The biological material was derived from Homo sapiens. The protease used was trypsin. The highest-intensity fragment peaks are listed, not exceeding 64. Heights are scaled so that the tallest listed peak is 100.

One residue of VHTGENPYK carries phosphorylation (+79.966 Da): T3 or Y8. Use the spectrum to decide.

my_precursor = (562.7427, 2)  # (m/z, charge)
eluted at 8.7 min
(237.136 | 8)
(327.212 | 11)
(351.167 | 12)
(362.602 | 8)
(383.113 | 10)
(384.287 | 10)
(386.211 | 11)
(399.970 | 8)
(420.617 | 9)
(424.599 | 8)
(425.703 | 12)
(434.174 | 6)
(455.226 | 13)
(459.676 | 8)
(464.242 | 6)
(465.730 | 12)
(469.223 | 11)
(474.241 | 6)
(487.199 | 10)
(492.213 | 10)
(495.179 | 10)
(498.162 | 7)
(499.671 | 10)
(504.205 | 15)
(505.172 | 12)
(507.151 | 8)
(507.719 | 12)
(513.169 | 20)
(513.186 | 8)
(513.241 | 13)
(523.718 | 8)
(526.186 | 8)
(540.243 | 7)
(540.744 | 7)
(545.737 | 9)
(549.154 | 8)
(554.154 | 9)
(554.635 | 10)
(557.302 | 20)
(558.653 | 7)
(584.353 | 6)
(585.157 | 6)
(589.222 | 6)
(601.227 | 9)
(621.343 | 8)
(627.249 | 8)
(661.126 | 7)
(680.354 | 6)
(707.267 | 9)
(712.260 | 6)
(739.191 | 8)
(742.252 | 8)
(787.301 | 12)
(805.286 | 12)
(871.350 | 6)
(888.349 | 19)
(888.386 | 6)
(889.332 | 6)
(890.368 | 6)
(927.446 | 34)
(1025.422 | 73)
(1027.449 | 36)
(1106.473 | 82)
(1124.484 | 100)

Y8 is the modified position, so the peptide reads VHTGENPY[Phospho]K. Checked against y3 at 487.199, y4 at 601.227 and y6 at 787.301: Y8 fits, no fit for T3.

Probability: 99%
Ion assignments: 237.136 [b2], 487.199 [y3], 504.205 [y8-H2O 2+], 601.227 [y4], 712.260 [y5-H2O], 787.301 [y6], 888.349 [y7], 1025.422 [y8], 1124.484 [prec]